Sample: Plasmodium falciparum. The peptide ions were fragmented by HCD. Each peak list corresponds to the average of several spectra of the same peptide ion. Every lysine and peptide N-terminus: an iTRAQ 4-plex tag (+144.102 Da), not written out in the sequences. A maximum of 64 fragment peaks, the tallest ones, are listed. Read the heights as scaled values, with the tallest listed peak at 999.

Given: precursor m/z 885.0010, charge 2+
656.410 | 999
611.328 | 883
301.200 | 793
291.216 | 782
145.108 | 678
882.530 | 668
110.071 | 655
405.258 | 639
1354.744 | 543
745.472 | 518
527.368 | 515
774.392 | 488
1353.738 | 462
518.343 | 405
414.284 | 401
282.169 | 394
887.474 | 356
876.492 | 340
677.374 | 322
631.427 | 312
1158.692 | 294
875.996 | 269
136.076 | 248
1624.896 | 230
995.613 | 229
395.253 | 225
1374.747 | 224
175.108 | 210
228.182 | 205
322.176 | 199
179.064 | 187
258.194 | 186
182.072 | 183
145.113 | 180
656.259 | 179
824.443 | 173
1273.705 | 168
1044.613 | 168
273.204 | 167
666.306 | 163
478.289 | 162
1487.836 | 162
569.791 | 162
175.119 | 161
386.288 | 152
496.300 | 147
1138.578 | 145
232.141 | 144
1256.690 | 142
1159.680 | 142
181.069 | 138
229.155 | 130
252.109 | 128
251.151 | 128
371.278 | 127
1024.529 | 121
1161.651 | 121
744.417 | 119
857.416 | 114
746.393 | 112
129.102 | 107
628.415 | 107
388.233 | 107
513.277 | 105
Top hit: HLTDYIHNLLNK - secure, 99%
Elemental formula: C75[13C]6H129N21[15N]2O21
Theoretical neutral mass: 1767.9875 Da
Intensity explained: 55%
Residues whose order the peaks leave open: none
Annotated peaks:
| m/z | ion |
|---|---|
| 110.071 | imm(H) |
| 136.076 | imm(Y) |
| 145.108 | intact tag |
| 251.151 | int IH |
| 252.109 | int HN |
| 273.204 | y1-H2O |
| 282.169 | b1 |
| 291.216 | y1 |
| 388.233 | y2-NH3 |
| 395.253 | b2 |
| 405.258 | y2 |
| 478.289 | b3-H2O |
| 496.300 | b3 |
| 518.343 | y3 |
| 569.791 | b8(2+) |
| 611.328 | b4 |
| 631.427 | y4 |
| 744.417 | y11(2+) |
| 745.472 | y5 |
| 746.393 | a5 |
| 774.392 | b5 |
| 875.996 | prec-H2O(2+) |
| 876.492 | prec-NH3(2+) |
| 882.530 | y6 |
| 887.474 | b6 |
| 995.613 | y7 |
| 1024.529 | b7 |
| 1138.578 | b8 |
| 1273.705 | y9 |
| 1374.747 | y10 |
| 1487.836 | y11 |